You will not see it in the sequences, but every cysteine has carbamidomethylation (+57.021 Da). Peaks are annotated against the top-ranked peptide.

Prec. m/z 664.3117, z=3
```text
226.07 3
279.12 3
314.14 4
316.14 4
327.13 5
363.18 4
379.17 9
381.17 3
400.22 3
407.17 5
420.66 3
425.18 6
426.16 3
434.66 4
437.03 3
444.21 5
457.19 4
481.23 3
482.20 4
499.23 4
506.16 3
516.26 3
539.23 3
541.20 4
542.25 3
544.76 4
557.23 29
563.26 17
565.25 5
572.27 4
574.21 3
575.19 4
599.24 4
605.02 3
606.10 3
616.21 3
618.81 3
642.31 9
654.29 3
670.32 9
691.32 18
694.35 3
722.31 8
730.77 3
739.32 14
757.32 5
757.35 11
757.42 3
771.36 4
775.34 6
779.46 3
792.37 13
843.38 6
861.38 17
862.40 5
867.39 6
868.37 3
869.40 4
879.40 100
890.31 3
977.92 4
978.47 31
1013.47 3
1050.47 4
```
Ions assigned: 363.18: y3, 563.26: y5, 691.32: y6, 792.37: y7, 879.40: y8, 978.47: y9, 314.14: b3, 557.23: b5, 670.32: b6, 757.35: b7, 1013.47: b9, 775.34: y7-NH3, 861.38: y8-H2O, 544.76: y10-H2O++, 425.18: b4-NH3, 539.23: b5-H2O, 739.32: b7-H2O, 867.39: b8-H2O, 868.37: b8-NH3, 642.31: a6, 444.21: internal-QDLS
What it could be: {"NQAQDLSQQVSTQAEGMR": "99%"}
Mods: none | Formula: C78H131N27O32S | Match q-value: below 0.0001 | Observed mass: 1989.913 Da

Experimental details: The proteins had been digested by trypsin. Measurements were performed with timsTOF Pro as the instrument.